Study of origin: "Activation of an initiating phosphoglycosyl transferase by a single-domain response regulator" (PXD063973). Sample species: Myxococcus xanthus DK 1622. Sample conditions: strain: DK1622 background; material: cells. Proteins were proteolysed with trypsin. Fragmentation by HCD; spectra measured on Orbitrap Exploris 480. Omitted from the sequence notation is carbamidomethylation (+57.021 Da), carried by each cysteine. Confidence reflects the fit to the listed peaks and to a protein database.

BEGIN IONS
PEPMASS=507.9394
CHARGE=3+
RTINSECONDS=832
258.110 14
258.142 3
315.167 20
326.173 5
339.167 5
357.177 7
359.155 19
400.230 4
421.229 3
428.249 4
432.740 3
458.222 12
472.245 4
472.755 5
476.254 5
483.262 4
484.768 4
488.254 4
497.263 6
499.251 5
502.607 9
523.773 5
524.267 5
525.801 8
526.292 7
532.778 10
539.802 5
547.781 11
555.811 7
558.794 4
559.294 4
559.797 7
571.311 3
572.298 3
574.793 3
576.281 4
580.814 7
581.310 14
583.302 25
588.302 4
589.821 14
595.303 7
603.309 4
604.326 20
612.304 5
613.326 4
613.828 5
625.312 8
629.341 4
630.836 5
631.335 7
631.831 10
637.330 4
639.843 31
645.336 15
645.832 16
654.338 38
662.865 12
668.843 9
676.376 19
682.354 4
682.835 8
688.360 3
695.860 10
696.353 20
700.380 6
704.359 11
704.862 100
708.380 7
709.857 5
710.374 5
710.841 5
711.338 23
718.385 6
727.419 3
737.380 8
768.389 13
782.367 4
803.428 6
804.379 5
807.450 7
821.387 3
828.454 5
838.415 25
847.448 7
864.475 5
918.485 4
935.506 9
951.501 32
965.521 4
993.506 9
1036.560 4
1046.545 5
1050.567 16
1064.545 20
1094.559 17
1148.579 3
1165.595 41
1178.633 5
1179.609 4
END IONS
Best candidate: ITEQVITRHEAPQ, probability 99%
Modifications: none
Precursor error: +1.1 ppm
Intensity explained: 50%
From protein: ATP-dependent Clp protease ATP-binding subunit ClpX (clpX, Q1D541)
Species: Myxococcus xanthus
Peptide ends: one end was not made by the enzyme
Order not shown by the fragments: R8-H9
Peak labels: 258.110 EQ internal, 315.167 y3, 326.173 b3-18, 339.167 EQV-18 internal, 357.177 EQV internal, 359.155 TEQ internal, 458.222 TEQV internal, 472.245 b4, 476.254 y8^2, 539.802 b9^2, 571.311 b5, 580.814 y10-18^2, 581.310 y10-17^2, 589.821 y10^2, 604.326 b10^2, 630.836 b11-18^2, 631.335 b11-17^2, 631.831 b11-17^2 isotope, 639.843 b11^2, 645.336 y11-18^2, 645.832 y11-17^2, 654.338 y11^2, 688.360 b12^2, 695.860 y12-18^2, 696.353 y12-17^2, 704.862 y12^2, 737.380 y6, 821.387 y7-17, 838.415 y7, 951.501 y8, 1050.567 y9, 1178.633 y10